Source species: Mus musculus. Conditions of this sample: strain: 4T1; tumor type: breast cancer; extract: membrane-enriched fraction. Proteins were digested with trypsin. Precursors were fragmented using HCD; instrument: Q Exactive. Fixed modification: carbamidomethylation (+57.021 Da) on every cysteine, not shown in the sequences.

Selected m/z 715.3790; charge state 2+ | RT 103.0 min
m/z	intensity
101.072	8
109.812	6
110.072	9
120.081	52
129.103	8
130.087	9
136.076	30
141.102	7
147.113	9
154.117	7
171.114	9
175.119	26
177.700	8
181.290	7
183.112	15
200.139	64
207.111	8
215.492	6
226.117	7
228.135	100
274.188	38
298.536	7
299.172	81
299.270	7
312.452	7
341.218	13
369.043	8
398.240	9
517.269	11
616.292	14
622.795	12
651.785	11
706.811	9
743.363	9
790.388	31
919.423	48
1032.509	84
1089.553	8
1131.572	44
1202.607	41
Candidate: NLAVLECLQDVR, probability 0.99
Chemical formula: C60H104N18O20S
Share of listed intensity explained: 67%
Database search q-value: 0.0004
Precursor neutral mass: 1428.743 Da
Cleavage: one end was not made by the enzyme
Residues whose order the peaks leave open: N1-L2, C7-L8, Q9-D10
Fragment matches: 228.135 = b2 | 1032.509 = y8 | 299.172 = b3 | 200.139 = a2 | 919.423 = y7 | 1131.572 = y9 | 1202.607 = y10 | 274.188 = y2 | 790.388 = y6 | 175.119 = y1 | 517.269 = y4 | 171.114 = int. AV | 398.240 = b4 | 101.072 = immonium Q